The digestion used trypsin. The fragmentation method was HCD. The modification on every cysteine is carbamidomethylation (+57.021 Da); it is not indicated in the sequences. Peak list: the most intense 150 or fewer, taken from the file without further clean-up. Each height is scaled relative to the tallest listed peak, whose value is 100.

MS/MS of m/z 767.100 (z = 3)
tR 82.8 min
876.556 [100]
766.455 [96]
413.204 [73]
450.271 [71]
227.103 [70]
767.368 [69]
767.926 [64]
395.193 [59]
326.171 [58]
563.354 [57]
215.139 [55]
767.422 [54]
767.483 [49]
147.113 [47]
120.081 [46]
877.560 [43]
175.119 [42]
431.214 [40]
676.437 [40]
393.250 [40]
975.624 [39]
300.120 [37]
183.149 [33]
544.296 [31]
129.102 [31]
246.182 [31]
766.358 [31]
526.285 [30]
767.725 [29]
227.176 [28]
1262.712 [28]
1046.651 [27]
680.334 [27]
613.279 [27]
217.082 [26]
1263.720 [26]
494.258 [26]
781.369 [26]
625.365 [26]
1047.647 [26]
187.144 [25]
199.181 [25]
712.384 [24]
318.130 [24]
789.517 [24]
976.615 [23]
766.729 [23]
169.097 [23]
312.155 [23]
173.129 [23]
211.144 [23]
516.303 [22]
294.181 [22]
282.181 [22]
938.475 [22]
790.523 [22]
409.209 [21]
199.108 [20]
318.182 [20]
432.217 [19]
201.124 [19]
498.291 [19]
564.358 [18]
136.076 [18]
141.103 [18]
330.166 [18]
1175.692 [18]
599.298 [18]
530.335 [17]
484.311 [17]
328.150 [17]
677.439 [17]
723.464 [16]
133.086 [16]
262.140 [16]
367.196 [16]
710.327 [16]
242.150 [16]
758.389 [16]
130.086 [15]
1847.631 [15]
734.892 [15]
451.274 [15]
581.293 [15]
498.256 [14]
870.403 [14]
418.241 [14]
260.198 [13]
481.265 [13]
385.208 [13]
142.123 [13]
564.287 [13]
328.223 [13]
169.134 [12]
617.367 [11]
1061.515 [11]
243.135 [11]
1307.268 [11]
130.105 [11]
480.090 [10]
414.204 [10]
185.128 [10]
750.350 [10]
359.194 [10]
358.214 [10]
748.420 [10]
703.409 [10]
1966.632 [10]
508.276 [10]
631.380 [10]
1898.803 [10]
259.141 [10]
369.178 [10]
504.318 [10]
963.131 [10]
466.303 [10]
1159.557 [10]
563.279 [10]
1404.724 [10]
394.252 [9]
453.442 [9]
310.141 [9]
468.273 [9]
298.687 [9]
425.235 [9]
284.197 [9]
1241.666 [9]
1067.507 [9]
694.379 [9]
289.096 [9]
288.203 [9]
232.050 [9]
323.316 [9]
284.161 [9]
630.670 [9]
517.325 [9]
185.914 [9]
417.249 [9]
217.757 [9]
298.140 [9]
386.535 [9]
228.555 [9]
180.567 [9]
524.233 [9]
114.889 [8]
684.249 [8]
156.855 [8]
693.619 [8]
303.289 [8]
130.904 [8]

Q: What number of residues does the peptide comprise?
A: Its length is 22 residues.

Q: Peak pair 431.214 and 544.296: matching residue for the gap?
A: Peak-to-peak difference 113.082; matches leucine or isoleucine (L/I), residue mass 113.084.

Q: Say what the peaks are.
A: 147.113 = y1 +K, 246.182 = y2 +V, 393.250 = y3 +F, 450.271 = y4 +G, 563.354 = y5 +L, 282.181 = y5++, 676.437 = y6 +I, 789.517 = y7 +L, 876.556 = y8 +S, 975.624 = y9 +V, 1046.651 = y10 +A, 1175.692 = y11 +E, 215.139 = b2 +LT, 330.166 = b3 +D, 431.214 = b4 +T, 544.296 = b5 +L, 712.384 = b7 +PA, 938.475 = b9 +PE, 129.102 = y1-H2O, 130.086 = y1-NH3, 312.155 = b3-H2O, 413.204 = b4-H2O, 526.285 = b5-H2O, 694.379 = b7-H2O, 187.144 = a2, 516.303 = a5, 141.103 = internal PA-CO, 169.097 = internal PA, 173.129 = internal SL-CO, 183.149 = internal LP-CO, 199.108 = internal PE-CO, 199.181 = internal LI-CO, 201.124 = internal SL, 211.144 = internal LP, 217.082 = internal TD, 227.103 = internal PE, 227.176 = internal LI, 284.197 = internal ILG, 298.140 = internal APE, 300.120 = internal TDT-H2O, 318.130 = internal TDT, 318.182 = internal LGF, 326.171 = internal PEV, 395.193 = internal PAPE, 417.249 = internal LGFV, 494.258 = internal PAPEV, 581.293 = internal PAPEVS, 613.279 = internal PEVSEA, 120.081 = Imm-F, 394.252 = y3 isotope, 414.204 = b4-H2O isotope, 432.217 = b4 isotope, 451.274 = y4 isotope, 564.358 = y5 isotope, 677.439 = y6 isotope, 790.523 = y7 isotope, 877.560 = y8 isotope, 1047.647 = y10 isotope

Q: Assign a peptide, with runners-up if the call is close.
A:
  LTDTLPAPEVSEAVSLILGFVK, secure

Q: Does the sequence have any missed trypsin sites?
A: No, none.